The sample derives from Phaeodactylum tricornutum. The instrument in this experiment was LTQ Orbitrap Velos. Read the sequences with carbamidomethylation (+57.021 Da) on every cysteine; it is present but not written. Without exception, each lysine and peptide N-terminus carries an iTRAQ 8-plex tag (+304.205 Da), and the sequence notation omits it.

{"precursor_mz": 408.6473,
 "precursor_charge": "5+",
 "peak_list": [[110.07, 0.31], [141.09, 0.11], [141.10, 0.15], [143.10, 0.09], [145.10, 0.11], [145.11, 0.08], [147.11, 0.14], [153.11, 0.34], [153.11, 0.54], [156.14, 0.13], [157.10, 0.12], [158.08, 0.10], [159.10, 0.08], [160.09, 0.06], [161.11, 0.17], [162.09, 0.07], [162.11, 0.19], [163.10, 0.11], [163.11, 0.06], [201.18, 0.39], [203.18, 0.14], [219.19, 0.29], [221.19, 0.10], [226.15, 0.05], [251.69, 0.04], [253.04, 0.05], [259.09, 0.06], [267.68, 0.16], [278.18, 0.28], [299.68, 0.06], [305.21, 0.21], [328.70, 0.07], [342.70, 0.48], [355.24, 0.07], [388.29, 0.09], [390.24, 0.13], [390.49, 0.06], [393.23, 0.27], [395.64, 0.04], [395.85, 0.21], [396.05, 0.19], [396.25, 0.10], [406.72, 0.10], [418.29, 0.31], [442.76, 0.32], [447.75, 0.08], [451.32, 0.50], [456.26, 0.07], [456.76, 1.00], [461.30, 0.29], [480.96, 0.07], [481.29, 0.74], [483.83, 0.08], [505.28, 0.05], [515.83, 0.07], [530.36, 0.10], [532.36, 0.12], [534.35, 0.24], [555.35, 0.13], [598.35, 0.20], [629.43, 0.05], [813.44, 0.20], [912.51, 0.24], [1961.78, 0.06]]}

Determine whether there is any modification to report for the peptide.
Yes. The peptide carries the following: oxidation on M8.

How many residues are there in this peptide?
A total of 9 residues.

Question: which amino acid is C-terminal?
The residue is lysine (K).

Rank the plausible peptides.
LHEEVPKM[Oxidation]K
P(correct): 0.99
Lower-ranked matches: nothing close

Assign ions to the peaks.
immonium H 110.07
internal EE 259.09
y2-CH4SO^2 267.68
b2^2 278.18
y2^2 299.68
whole tag 305.21
b3^2 342.70
parent-CH4SO^5 395.85
parent-CH4SO^5 iso1 396.05
parent-CH4SO^5 iso2 396.25
b1 418.29
b5-H2O^2 447.75
y1 451.32
b5^2 456.76
b7^3 481.29
y3-CH4SO^2 483.83
b6^2 505.28
y3^2 515.83
internal PK 530.36
y2-CH4SO 534.35
b2 555.35
y2 598.35
internal VPK 629.43
b4 813.44
b5 912.51

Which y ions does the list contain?
y1, y2 and y3.